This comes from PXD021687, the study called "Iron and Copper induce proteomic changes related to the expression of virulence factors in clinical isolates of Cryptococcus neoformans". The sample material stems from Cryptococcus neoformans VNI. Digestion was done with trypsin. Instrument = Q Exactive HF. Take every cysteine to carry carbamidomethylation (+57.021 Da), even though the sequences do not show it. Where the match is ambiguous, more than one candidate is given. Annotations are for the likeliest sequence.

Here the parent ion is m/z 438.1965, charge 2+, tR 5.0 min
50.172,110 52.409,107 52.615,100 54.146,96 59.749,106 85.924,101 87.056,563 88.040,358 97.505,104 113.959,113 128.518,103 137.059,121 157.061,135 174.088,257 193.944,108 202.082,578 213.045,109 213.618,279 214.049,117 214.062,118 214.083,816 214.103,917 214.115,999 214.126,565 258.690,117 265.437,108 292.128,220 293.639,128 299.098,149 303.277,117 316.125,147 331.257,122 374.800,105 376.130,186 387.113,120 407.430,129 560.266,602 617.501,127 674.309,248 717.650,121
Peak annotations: 560.266 = y5, 674.309 = y6 +N, 202.082 = b2 +NS, 316.125 = b3 +N, 299.098 = b3-17, 87.056 = a1, 174.088 = a2, 88.040 = immonium D
Top candidate: NSNPDNSK (likely)
Measured neutral mass: 874.378 Da